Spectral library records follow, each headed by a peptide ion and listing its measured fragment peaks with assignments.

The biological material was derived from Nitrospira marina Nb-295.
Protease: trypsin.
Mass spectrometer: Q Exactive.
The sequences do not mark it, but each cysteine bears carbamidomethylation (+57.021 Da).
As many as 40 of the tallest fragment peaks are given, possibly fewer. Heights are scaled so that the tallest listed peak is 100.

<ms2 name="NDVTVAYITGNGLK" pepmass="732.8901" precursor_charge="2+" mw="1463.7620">
<productMz>173.129 183.113 184.072 185.056 201.123 202.082 230.077 235.107 240.097 244.166 270.108 272.159 275.171 284.123 298.139 301.150 312.119 317.219 329.145 395.156 412.182 430.195 431.260 435.222 443.223 488.284 511.251 572.307 589.331 700.369 702.413 703.407 863.963 864.469 865.478 919.498 936.515 1035.575 1136.624 1235.697</productMz>
<abundance>6 3 13 11 13 20 100 4 4 10 6 6 4 4 7 8 9 10 51 10 46 16 9 3 3 23 11 9 32 4 21 7 4 9 39 4 54 19 45 4</abundance>
<label>"int(VT-CO)" "int(VT-H2O)" "" "" "int(VT)" "a(2)+" "b(2)+" "int(AY)" "" "" "" "int(TVA)" "" "" "" "a(3)+" "b(3)-NH3+" "y(3)+" "b(3)+" "" "b(4)-H2O+" "b(4)+" "y(4)+" "int(TVAY)" "" "y(5)+" "b(5)-H2O+" "y(6)-NH3+" "y(6)+" "" "y(7)+" "" "" "" "y(8)+" "" "y(9)+" "y(10)+" "y(11)+" "y(12)+"</label>
</ms2>
Chance of being right: 99%

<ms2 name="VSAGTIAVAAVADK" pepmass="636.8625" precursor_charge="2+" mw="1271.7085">
<productMz>159.076 159.112 169.097 173.128 175.118 185.128 187.107 212.103 216.097 230.113 240.133 242.149 262.138 283.176 299.134 311.169 313.186 317.144 333.176 370.207 380.191 398.200 400.216 426.272 446.260 453.247 469.239 481.274 517.296 616.363 687.401 758.437 801.447 857.507 930.483 958.557 1015.575 1043.563 1086.606 1173.646</productMz>
<abundance>20 36 41 8 11 8 29 12 12 10 38 17 19 11 25 10 19 9 30 11 20 32 8 19 27 10 12 9 40 28 43 100 17 41 11 18 41 20 31 19</abundance>
<label>"int(SA)" "a(2)+" "b(2)-H2O+" "" "" "int(IA)" "b(2)+" "int(AGT-H2O)" "int(SAG)" "int(AGT)" "b(3)-H2O+" "int(AVA)" "y(2)+" "" "" "" "int(AVAA)" "int(SAGT)" "y(3)+" "" "" "b(5)-H2O+" "" "" "" "" "" "" "" "" "" "" "" "y(9)+" "" "y(10)+" "y(11)+" "" "y(12)+" "y(13)+"</label>
</ms2>
Chance of being right: 99%

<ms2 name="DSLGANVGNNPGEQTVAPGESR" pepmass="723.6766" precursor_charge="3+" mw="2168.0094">
<productMz>175.119 186.087 189.086 201.123 203.065 243.108 262.150 270.108 273.137 287.134 298.139 300.128 342.176 373.171 384.152 398.165 426.197 444.207 448.215 481.203 499.211 528.242 541.224 545.266 598.292 599.280 607.301 616.303 640.293 657.315 715.372 766.787 767.290 816.418 927.455 944.478 956.439 1059.500 1195.559 1213.577</productMz>
<abundance>8 10 8 8 10 9 27 16 11 8 16 7 8 10 9 20 8 12 12 13 7 10 8 100 11 8 8 99 8 17 57 7 9 32 8 14 7 8 6 14</abundance>
<label>"y(1)+" "int(AN)" "" "int(SL)" "b(2)+" "int(GAN)" "y(2)+" "" "y(5)++" "" "b(3)-H2O+" "" "int(GANV)" "b(4)+" "" "int(NPGE)" "b(5)-H2O+" "b(5)+" "y(4)+" "" "" "y(5)-NH3+" "b(6)-NH3+" "y(5)+" "y(6)-H2O+" "y(6)-NH3+" "" "y(6)+" "b(7)-NH3+" "b(7)+" "y(7)+" "" "" "y(8)+" "" "y(9)+" "" "" "" ""</label>
</ms2>
Chance of being right: 99%

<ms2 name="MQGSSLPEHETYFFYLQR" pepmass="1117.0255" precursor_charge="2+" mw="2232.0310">
<productMz>175.118 201.122 260.106 267.106 317.126 327.165 328.167 416.258 428.159 473.176 576.281 702.839 726.389 815.387 815.888 833.425 872.417 873.449 987.459 1037.516 1099.511 1137.571 1266.602 1403.666 1532.727 1533.712 1629.761 1630.765</productMz>
<abundance>16 3 20 3 6 4 4 7 4 6 4 6 6 15 23 5 5 5 6 6 5 22 18 20 6 5 91 100</abundance>
<label>"y(1)+" "int(SL)" "b(2)+" "int(EH)" "b(3)+" "" "" "y(3)+" "" "b(5)-H2O+" "" "" "y(5)+" "y(12)++" "y(12)++ isotope" "" "" "y(6)+" "y(16)++" "" "" "y(8)+" "y(9)+" "y(10)+" "y(11)+" "" "y(12)+" "y(12)+ isotope"</label>
</ms2>
Chance of being right: 99%

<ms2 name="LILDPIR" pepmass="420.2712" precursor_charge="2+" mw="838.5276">
<productMz>159.092 175.118 183.149 191.118 193.132 199.180 211.143 221.114 223.130 227.175 233.164 239.124 245.109 271.176 328.368 367.243 368.228 385.254 407.265 500.283 613.365 726.445</productMz>
<abundance>2 15 6 5 2 54 2 10 2 10 2 3 2 2 2 3 8 100 2 10 46 3</abundance>
<label>"" "y(1)+" "int(PI-CO)" "" "" "a(2)+" "int(PI)" "" "" "b(2)+" "" "" "" "y(2)-NH3+" "" "y(3)-H2O+" "y(3)-NH3+" "y(3)+" "" "y(4)+" "y(5)+" "y(6)+"</label>
</ms2>
Chance of being right: 99%